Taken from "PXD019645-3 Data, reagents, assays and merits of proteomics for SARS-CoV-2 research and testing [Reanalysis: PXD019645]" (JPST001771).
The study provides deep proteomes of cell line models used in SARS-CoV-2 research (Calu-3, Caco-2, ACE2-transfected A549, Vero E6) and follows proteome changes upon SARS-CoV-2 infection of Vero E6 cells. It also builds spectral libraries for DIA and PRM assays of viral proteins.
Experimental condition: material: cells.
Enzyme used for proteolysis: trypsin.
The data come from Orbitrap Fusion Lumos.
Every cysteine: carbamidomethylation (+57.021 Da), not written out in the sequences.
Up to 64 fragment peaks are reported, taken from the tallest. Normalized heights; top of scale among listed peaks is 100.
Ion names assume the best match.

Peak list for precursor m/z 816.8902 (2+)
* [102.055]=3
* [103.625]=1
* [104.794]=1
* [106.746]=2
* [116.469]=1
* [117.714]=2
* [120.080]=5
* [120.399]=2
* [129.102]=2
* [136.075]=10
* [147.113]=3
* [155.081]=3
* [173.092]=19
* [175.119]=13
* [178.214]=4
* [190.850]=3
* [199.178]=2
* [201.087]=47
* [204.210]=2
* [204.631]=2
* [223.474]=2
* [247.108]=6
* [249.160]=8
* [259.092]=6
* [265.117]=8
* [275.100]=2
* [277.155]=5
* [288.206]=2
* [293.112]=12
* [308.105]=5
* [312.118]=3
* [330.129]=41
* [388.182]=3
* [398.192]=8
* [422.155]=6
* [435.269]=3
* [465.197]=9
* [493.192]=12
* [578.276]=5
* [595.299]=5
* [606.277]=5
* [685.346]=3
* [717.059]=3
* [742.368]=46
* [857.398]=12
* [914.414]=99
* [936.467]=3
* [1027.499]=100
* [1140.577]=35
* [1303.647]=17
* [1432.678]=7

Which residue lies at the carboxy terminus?
Residue: arginine (R).

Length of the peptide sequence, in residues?
The peptide is 13 residues long.

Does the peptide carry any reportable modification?
No modification to report.

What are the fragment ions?
175.12 y1 +R, 288.21 y2 +L, 435.27 y3 +F, 595.30 y4 +C, 742.37 y5 +F, 857.40 y6 +D, 914.41 y7 +G, 1027.50 y8 +L, 1140.58 y9 +I, 1303.65 y10 +Y, 1432.68 y11 +E, 201.09 b2 +AE, 330.13 b3 +E, 493.19 b4 +Y, 606.28 b5 +I, 578.28 y4-NH3, 312.12 b3-H2O, 173.09 a2, 465.20 a4, 249.16 internal YI-CO, 259.09 internal EE, 265.12 internal EY-CO, 275.10 internal EY-H2O, 277.16 internal YI, 293.11 internal EY, 308.11 internal FC, 422.16 internal EEY, 102.06 Imm-E, 120.08 Imm-F, 136.08 Imm-Y

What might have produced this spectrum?
AEEYILGDFCFLR
ID confidence: almost certain
Also possible: -

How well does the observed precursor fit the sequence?
By calculation the m/z is 816.8900, which means an error of +0.3 ppm.

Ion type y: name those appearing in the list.
y1, y2, y3, y4, y5, y6, y7, y8, y9, y10 and y11.

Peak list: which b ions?
b2, b3, b4 and b5.

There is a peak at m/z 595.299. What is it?
It is y4 at m/z 595.299: the last 4 residues (CFLR), charge 1+.